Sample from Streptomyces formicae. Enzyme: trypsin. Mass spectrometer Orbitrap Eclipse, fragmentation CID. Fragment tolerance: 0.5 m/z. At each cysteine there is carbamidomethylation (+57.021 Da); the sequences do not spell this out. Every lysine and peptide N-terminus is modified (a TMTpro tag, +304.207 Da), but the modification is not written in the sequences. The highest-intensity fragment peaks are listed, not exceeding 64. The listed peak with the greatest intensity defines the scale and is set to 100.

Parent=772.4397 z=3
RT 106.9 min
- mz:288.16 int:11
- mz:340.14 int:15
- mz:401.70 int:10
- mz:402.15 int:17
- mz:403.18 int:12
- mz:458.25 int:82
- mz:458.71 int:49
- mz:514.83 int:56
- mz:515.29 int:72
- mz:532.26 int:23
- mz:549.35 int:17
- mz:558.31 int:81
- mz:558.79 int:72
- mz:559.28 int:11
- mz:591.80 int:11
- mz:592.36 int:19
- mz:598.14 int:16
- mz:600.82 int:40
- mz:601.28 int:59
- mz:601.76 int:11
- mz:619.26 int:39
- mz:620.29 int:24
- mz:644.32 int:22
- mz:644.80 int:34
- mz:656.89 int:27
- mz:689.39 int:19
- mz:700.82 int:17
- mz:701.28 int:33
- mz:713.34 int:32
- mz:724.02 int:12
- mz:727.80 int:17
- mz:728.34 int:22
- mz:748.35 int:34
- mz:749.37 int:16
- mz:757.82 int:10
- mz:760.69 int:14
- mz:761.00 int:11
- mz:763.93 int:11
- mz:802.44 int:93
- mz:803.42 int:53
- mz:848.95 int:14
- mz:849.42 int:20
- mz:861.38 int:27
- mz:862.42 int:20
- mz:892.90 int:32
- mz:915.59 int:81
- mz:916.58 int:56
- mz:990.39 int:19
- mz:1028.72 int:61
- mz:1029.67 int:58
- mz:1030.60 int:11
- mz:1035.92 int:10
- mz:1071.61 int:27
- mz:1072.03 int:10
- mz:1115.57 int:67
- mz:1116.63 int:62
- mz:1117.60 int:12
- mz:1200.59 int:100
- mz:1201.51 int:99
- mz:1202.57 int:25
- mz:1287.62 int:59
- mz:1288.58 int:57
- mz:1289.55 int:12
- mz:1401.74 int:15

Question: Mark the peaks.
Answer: y2 +LR at 288.16, y3 +D at 403.18, y4 +E at 532.26, y5 +S at 619.26, y6 +E at 748.35, y7 +L at 861.38, y8 +E at 990.39, y10 +PL at 1200.59, y10²⁺ at 600.82, y11 +S at 1287.62, y11²⁺ at 644.80, y12²⁺ +L at 701.28, y13²⁺ +I at 757.82, b4 at 689.39, b5 +L at 802.44, b5²⁺ at 401.70, b6 +I at 915.59, b7 +L at 1028.72, b8 +S at 1115.57, b11²⁺ +PLE at 728.34, b13²⁺ +LE at 849.42, b14²⁺ +S at 892.90, y10-H2O²⁺ at 591.80, y6+i at 749.37, b5+i at 803.42, b6+i at 916.58, y11+i at 1288.58

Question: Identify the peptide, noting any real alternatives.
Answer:
- VIDGLILSPLELESEDLR, high, 99%

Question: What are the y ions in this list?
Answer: y2, y3, y4, y5, y6, y7, y8, y10, y11, y12 and y13.